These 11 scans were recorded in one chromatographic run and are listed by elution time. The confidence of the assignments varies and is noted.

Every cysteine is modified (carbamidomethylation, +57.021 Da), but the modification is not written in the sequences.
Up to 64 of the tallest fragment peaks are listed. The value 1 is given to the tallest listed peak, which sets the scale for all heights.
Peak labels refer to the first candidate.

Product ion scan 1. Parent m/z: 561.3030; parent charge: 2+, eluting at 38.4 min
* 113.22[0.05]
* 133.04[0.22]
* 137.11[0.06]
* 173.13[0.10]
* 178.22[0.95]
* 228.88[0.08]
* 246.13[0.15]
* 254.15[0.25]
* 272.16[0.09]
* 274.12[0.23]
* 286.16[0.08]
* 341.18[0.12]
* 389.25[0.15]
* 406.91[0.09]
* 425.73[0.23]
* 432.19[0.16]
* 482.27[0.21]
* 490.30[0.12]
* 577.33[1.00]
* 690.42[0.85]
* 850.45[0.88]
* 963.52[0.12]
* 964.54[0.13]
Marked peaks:
mz,ion
389.25,y(2)
490.30,y(3)
577.33,y(4)
690.42,y(5)
850.45,y(6)
425.73,y(6)^2
963.52,y(7)
482.27,y(7)^2
272.16,b(3)
432.19,b(4)
254.15,b(3)-H2O
246.13,int. LC-CO
274.12,int. LC
133.04,imm(C(cam))
Peptide: ASLCISTKK[GG], 0.55 or ASLCISTK[GG]K, 0.45
Same sequence; the site is what is uncertain.
From protein: Poly [ADP-ribose] polymerase 1 (PARP1, P09874)

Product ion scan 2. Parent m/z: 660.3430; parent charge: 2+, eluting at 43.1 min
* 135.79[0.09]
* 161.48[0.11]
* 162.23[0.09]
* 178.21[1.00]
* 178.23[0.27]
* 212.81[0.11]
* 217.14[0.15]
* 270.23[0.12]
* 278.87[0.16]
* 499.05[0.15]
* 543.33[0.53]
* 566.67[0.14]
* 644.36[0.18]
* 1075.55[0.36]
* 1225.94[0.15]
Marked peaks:
mz,ion
543.33,y(4)
644.36,y(5)
1075.55,y(9)
217.14,a(2)
Peptide: IMGPNYTPGK[GG]K, 0.75 or IMGPNYTPGKK[GG], 0.15
Same sequence; the site is what is uncertain.
From protein: Elongation factor 2 (EEF2, P13639)

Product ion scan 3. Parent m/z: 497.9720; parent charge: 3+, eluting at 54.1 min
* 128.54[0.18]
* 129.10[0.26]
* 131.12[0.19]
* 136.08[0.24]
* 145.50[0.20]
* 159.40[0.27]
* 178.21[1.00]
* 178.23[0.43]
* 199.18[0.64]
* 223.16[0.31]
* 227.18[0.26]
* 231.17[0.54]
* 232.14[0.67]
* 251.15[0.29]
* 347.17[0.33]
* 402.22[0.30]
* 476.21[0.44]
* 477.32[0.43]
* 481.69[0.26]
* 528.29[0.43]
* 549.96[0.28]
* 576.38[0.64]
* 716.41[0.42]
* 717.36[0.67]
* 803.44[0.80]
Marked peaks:
mz,ion
716.41,y(7)
803.44,y(8)
402.22,y(8)^2
251.15,b(2)
477.32,b(4)
576.38,b(5)
129.10,y(1)-H2O
223.16,a(2)
Peptide: HIILVLSGK[GG]GGVGK, 0.45 or HIILVLSGKGGVGK[GG], 0.45
Same sequence; the site is what is uncertain.
From protein: Cytosolic Fe-S cluster assembly factor NUBP2 (NUBP2, Q9Y5Y2)

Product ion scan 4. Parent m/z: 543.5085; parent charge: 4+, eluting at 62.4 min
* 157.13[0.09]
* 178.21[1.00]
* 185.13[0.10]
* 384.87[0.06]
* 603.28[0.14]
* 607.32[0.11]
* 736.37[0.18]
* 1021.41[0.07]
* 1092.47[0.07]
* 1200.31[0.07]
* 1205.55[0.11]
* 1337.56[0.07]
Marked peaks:
mz,ion
607.32,y(4)
736.37,y(5)
185.13,b(2)
1205.55,b(10)
603.28,b(10)^2
157.13,a(2)
Peptide: LAEQAERYDEMVESMK[GG]K, 0.90
Precursor mass error: +0.7 ppm; Bond coverage: 4 of 16; From protein: 14-3-3 protein epsilon (YWHAE, P62258)

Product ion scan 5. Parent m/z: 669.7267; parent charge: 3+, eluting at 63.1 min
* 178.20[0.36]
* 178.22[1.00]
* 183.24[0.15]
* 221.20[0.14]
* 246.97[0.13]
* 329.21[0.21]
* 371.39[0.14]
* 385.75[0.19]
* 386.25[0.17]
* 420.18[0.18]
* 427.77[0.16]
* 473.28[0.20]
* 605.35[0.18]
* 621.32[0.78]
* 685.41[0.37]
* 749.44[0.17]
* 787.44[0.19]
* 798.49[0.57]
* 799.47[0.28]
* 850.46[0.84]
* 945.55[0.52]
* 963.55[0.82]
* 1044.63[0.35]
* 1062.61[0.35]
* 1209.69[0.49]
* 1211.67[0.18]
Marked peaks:
mz,ion
621.32,y(5)
850.46,y(7)
963.55,y(8)
1062.61,y(9)
1209.69,y(10)
605.35,y(10)^2
685.41,b(5)
798.49,b(6)
945.55,b(7)
473.28,b(7)^2
1044.63,b(8)
Peptide: K[GG]SKNILFVITKPDVYK, 0.55 or KSK[GG]NILFVITKPDVYK, 0.35
Same sequence; the site is what is uncertain.

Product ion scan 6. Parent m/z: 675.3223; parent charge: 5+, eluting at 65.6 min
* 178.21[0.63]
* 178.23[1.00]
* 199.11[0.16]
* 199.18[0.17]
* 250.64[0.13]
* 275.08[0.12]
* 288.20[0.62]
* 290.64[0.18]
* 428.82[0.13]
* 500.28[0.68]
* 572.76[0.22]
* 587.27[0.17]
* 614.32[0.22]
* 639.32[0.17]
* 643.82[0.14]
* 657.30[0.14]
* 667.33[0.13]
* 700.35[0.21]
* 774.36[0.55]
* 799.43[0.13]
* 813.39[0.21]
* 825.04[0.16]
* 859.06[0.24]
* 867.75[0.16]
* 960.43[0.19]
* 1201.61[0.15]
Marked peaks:
mz,ion
288.20,y(2)
500.28,y(4)
250.64,y(4)^2
614.32,y(5)
774.36,y(6)
960.43,y(8)
572.76,y(10)^2
199.11,b(2)
587.27,b(6)
700.35,b(7)
275.08,int. CN
Peptide: TPSSDVLVFDYTKHPSK[GG]PDPSGECNPDLR, 0.50 or TPSSDVLVFDYTK[GG]HPSKPDPSGECNPDLR, 0.40
Same sequence; the site is what is uncertain.
From protein: Histone-binding protein RBBP4 (RBBP4, Q09028)

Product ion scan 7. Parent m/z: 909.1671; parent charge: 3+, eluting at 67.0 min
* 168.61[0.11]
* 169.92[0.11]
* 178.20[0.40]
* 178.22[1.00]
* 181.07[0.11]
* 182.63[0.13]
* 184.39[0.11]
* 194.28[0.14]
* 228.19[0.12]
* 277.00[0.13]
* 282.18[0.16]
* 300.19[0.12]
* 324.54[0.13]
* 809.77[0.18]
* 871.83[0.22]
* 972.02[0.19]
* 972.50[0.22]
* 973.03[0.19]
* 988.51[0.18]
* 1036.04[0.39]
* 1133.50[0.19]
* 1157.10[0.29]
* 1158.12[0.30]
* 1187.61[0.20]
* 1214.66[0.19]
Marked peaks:
mz,ion
988.51,y(9)
1187.61,y(11)
972.02,y(19)^2
1036.04,y(20)^2
1157.10,y(21)^2
300.19,b(3)
282.18,b(3)-H2O
Peptide: VSLIK[GG]QSAQLTALAAQQQAAGKEEK, 0.90
Precursor mass error: +0.9 ppm; Bond coverage: 6 of 24; From protein: Synapse-associated protein 1 (SYAP1, Q96A49)

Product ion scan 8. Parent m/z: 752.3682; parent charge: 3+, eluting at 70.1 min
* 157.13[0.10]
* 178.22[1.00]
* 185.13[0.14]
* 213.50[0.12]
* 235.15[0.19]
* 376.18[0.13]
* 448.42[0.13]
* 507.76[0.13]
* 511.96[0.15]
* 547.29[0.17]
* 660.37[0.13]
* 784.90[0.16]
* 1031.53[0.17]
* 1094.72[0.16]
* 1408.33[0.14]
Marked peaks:
mz,ion
547.29,y(5)
660.37,y(6)
1031.53,y(8)
507.76,y(8)-NH3^2
Peptide: WLHNEDQMAVEK[GG]LSDGIR, 0.60

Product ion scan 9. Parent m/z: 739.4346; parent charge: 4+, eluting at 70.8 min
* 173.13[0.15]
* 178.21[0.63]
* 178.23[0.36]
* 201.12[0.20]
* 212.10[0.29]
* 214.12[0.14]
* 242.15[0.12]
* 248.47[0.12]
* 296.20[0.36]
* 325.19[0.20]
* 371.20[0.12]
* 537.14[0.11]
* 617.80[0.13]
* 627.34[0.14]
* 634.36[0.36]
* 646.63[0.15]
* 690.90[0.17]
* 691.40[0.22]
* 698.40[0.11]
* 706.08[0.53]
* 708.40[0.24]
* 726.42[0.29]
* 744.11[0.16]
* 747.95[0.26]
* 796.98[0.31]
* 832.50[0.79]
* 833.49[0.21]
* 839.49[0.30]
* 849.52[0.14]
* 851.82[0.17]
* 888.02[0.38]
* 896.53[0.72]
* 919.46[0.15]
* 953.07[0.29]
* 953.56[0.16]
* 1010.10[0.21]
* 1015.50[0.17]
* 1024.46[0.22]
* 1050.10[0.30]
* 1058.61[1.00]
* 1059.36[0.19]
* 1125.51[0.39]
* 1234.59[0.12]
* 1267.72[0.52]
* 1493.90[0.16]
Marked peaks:
mz,ion
1267.72,y(10)
634.36,y(10)^2
690.90,y(11)^2
1493.90,y(12)
796.98,y(13)^2
832.50,y(14)^2
896.53,y(15)^2
953.07,y(16)^2
1010.10,y(17)^2
1058.61,y(18)^2
706.08,y(18)^3
201.12,b(2)
627.34,b(7)
726.42,b(8)
839.49,b(9)
888.02,y(15)-NH3^2
1050.10,y(18)-NH3^2
296.20,b(3)-H2O
708.40,b(8)-H2O
173.13,a(2)
212.10,int. PN
214.12,int. GGV
325.19,int. LPN
Peptide: VTIAQGGVLPNIQAVLLPKKTESHK[GG]AK, 0.35 or VTIAQGGVLPNIQAVLLPK[GG]KTESHKAK, 0.25 or VTIAQGGVLPNIQAVLLPKK[GG]TESHKAK, 0.20 or VTIAQGGVLPNIQAVLLPKKTESHKAK[GG], 0.10
Same sequence; the site is what is uncertain.
From protein: Histone H2A type 2-C (H2AC20, Q16777)

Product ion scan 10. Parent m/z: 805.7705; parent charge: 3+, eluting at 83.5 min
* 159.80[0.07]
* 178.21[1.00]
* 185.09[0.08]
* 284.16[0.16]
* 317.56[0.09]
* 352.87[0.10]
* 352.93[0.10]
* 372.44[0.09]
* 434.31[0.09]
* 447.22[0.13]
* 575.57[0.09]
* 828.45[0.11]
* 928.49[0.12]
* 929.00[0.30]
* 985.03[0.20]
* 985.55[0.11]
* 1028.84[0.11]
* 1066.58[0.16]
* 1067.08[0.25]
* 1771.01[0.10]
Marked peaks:
mz,ion
828.45,y(14)^2
985.03,y(17)^2
1066.58,y(18)^2
185.09,b(2)
284.16,b(3)
447.22,b(4)
1067.08,y(18)^2 13C
Peptide: SPVYLTVLK[GG]HGDGTTLDIMLK, 0.80 or SPVYLTVLKHGDGTTLDIMLK[GG], 0.05
Same sequence; the site is what is uncertain.
From protein: Puromycin-sensitive aminopeptidase (NPEPPS, P55786)

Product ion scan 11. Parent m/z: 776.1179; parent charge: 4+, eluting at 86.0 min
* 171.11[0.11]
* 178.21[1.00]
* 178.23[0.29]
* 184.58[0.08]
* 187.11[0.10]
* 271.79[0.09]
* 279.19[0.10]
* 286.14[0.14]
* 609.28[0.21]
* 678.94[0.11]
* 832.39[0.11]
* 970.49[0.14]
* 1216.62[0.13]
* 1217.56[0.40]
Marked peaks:
mz,ion
832.39,y(6)
1217.56,y(10)
609.28,y(10)^2
171.11,b(2)
286.14,b(3)
970.49,b(8)
1216.62,b(10)
Peptide: GLDVEDVK[GG]FVINYDYPNSSEDYIHR, 0.90
Precursor mass error: +0.3 ppm; Bond coverage: 6 of 24; From protein: Probable ATP-dependent RNA helicase DDX5 (DDX5, P17844)

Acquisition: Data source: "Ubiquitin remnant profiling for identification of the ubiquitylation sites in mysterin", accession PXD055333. Sample origin: Homo sapiens. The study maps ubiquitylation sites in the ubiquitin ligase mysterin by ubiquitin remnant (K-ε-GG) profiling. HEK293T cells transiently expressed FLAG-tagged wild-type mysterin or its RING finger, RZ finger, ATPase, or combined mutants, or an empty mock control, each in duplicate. Experimental condition: strain: HEK293T; material: cells; extract: K-ε-GG ubiquitin remnant peptide enrichment. Peptides were produced with trypsin as the protease. Fragmentation was carried out by HCD, with Orbitrap Fusion Lumos as the instrument.